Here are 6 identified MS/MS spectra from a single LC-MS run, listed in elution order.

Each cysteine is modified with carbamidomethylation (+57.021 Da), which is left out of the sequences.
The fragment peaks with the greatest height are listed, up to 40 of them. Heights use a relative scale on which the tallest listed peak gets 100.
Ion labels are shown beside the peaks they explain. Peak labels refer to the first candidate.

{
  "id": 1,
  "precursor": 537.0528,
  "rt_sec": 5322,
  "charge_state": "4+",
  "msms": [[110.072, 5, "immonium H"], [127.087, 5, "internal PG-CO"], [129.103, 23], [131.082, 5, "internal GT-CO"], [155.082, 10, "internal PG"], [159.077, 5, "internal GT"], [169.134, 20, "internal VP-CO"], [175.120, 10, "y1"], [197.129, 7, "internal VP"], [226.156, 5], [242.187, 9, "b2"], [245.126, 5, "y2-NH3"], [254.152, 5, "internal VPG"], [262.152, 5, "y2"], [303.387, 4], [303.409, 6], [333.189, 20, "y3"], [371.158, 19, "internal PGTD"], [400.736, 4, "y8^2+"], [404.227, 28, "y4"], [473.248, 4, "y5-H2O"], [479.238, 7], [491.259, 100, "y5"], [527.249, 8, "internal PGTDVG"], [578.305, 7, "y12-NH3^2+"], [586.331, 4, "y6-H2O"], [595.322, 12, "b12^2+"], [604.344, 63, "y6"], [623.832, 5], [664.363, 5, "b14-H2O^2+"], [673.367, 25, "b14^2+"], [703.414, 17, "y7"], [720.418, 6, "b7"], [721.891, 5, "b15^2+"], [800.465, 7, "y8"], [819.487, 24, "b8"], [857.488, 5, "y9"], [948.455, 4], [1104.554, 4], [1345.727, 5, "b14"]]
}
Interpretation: LKVNAGHVPGTDVGPVISAASR
How sure: 0.98
Calculated mass: 2144.1702 Da; Bonds covered: 13 of 21; Observed mass: 2144.182 Da

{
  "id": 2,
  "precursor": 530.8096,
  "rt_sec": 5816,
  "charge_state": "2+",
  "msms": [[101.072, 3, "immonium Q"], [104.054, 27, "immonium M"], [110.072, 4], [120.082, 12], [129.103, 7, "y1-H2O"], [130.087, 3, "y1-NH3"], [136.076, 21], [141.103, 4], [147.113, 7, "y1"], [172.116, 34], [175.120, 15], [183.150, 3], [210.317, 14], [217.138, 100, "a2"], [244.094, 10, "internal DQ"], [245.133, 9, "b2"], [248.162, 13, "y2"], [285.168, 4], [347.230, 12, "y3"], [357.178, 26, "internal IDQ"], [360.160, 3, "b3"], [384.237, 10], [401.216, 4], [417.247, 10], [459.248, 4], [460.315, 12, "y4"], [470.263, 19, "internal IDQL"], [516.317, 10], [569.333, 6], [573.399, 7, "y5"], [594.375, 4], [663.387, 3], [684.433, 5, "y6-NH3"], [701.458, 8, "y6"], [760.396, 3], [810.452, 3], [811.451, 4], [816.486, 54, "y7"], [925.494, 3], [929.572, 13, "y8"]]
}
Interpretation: MIDQLLVTK
How sure: 0.99
Calculated mass: 1059.5998 Da; Bonds covered: 8 of 8; Observed mass: 1059.605 Da

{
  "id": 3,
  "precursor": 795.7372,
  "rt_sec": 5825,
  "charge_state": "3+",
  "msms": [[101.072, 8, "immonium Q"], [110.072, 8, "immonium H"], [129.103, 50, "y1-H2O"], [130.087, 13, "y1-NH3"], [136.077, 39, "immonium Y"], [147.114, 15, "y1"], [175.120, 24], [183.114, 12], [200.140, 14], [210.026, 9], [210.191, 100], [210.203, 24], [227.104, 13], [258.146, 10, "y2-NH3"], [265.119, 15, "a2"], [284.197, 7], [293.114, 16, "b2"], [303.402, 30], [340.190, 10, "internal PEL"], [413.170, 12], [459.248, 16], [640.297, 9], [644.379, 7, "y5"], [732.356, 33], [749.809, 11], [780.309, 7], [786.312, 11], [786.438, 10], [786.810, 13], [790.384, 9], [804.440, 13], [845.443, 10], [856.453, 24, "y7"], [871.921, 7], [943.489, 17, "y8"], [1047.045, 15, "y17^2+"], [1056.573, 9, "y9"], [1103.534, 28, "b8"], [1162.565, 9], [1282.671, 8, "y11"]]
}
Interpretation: YEFEQLRHPELSPDQLQQK
How sure: 0.90
Calculated mass: 2384.1761 Da; Bonds covered: 7 of 18; Observed mass: 2384.190 Da

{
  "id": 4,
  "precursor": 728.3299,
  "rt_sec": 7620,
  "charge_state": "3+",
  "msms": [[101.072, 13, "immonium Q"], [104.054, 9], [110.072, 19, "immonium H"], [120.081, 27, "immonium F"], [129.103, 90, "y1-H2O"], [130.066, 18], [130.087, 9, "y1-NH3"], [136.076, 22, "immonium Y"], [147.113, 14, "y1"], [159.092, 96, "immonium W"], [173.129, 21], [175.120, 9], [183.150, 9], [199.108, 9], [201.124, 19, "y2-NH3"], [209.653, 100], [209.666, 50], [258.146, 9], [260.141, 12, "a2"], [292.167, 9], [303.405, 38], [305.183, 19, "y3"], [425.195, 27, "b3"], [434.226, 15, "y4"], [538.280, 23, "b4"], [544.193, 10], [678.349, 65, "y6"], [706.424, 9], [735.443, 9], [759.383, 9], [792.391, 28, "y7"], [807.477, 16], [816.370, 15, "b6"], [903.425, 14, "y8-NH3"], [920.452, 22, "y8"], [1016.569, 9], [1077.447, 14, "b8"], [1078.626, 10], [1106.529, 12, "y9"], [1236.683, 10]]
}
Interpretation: TWHIYDCTWQNPFESAK
How sure: 0.99
Calculated mass: 2181.9578 Da; Bonds covered: 10 of 16; Observed mass: 2181.968 Da

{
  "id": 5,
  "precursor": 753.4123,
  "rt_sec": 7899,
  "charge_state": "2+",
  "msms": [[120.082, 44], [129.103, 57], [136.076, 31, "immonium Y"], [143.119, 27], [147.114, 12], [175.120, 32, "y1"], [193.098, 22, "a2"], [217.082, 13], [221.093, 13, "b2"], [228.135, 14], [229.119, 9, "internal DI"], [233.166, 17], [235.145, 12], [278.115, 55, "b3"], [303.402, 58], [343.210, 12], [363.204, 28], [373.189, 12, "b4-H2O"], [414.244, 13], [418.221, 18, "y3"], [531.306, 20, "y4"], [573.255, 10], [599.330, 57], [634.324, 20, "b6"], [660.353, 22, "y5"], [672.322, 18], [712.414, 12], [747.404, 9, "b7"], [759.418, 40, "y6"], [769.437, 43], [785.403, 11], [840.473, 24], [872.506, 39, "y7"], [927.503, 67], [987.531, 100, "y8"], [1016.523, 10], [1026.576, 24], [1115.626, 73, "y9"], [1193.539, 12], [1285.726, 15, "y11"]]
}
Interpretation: GYGIKDIVEIWGR
How sure: 0.99
Calculated mass: 1504.8038 Da; Bonds covered: 10 of 12; Observed mass: 1504.810 Da

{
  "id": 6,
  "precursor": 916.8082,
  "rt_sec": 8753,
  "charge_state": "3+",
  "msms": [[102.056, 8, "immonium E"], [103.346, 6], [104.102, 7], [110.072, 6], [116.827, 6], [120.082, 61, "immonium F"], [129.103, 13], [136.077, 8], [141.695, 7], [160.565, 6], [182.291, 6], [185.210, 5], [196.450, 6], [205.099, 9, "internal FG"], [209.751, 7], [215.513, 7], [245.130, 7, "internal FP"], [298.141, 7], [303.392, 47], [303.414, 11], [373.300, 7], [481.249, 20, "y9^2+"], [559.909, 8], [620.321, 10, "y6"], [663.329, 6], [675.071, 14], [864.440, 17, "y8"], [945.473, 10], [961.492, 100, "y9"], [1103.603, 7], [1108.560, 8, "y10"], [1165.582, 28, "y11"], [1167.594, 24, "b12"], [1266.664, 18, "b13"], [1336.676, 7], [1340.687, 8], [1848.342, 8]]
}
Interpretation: ILDSPLEGDVGAVFGLGFPPFSGGPFR
How sure: 0.90
Calculated mass: 2747.3959 Da; Bonds covered: 7 of 26; Observed mass: 2747.403 Da

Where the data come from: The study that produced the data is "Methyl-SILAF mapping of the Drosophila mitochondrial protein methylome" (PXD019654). Species of origin: Drosophila melanogaster. Protease used: trypsin. Fragmentation: HCD.